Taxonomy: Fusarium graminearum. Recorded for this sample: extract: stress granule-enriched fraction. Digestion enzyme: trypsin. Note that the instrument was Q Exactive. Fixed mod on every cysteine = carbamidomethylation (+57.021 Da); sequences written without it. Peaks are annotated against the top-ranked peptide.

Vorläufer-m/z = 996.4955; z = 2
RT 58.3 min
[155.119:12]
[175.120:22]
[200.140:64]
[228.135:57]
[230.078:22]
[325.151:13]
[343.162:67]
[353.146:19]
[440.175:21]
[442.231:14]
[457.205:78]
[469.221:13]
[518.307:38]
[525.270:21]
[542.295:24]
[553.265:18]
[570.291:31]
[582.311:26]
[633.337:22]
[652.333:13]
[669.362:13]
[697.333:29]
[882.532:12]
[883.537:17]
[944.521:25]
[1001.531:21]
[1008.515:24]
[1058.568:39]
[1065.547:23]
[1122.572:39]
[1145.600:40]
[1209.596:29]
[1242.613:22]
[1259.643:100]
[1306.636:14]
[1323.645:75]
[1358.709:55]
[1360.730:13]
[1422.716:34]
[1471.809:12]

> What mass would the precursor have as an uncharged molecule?
A neutral mass of 1990.976 Da follows from (m/z − 1.00728) × 2.

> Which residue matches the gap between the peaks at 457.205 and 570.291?
The spacing of 113.086 matches leucine or isoleucine (L/I), whose residue mass is 113.084.

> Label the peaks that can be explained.
y1 (175.120), y3 (469.221), y4 (582.311), y5 (697.333), y8 (1008.515), y9 (1065.547), y10 (1122.572), y11 (1209.596), y12 (1323.645), y13 (1422.716), b2 (228.135), b4 (457.205), b5 (570.291), b6 (669.362), y4-CH4SO (518.307), y5-CH4SO (633.337), y8-CH4SO (944.521), y10-CH4SO (1058.568), y11-CH4SO (1145.600), y12-CH4SO (1259.643), y12-NH3 (1306.636), y13-CH4SO (1358.709), b3-NH3 (325.151), b4-NH3 (440.175), b5-NH3 (553.265), b6-NH3 (652.333), a2 (200.140), a5 (542.295), ND internal (230.078), IND internal (343.162), NDLV internal (442.231)

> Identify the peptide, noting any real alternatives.
NINDLVNSGGPTLDLFM(+15.99)R
Probability: 99%

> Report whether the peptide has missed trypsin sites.
Zero missed sites.